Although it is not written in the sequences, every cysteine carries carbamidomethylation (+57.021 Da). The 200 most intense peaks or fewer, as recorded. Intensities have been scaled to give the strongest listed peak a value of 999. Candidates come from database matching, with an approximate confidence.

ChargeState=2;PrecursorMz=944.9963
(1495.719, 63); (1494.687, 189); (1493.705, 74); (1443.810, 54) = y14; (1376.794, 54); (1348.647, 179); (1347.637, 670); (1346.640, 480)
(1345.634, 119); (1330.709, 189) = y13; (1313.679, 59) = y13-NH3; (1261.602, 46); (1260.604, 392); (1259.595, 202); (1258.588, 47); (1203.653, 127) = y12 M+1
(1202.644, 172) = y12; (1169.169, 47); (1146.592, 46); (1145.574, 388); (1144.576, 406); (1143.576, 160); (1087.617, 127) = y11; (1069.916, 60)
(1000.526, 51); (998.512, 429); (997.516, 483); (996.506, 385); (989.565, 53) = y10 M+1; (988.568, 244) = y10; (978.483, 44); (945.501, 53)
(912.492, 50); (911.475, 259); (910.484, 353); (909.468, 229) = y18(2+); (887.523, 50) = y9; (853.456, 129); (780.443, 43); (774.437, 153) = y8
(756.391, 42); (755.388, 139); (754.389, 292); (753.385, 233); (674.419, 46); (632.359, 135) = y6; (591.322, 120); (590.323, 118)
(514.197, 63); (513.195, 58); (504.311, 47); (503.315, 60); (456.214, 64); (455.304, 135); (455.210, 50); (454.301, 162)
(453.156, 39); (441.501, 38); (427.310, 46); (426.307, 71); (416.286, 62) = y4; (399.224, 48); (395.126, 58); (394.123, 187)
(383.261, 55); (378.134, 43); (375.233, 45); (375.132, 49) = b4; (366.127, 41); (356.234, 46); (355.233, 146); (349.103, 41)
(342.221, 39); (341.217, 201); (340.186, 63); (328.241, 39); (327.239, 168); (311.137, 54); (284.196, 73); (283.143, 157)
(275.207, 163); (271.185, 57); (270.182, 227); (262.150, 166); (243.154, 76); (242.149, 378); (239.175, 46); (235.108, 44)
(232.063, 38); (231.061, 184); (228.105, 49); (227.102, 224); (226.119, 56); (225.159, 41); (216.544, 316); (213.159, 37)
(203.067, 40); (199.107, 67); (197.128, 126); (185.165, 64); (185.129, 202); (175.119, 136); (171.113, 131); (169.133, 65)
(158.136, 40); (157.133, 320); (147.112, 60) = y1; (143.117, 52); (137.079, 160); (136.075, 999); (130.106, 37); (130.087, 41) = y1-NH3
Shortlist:
1. AGMDALQDVTIAASELGVK | 0.90
Monoisotopic mass: 1887.9612 Da; Precursor error: +8.9 ppm; Intensity explained: 12%; Backbone bonds with an ion: 12 of 18; From protein: Isoprenyl transferase (uppS, Q8DSJ7); Residues: 44-62; Organism: Streptococcus mutans; Measured neutral mass: 1887.978 Da

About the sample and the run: The sample originates from Streptococcus mutans serotype C. Sample details: material: cytoplasmic membrane; medium: Terleckyj defined medium; genotype: srtA deletion. Enzymatic digestion was performed using trypsin. MS/MS acquired on Q Exactive HF.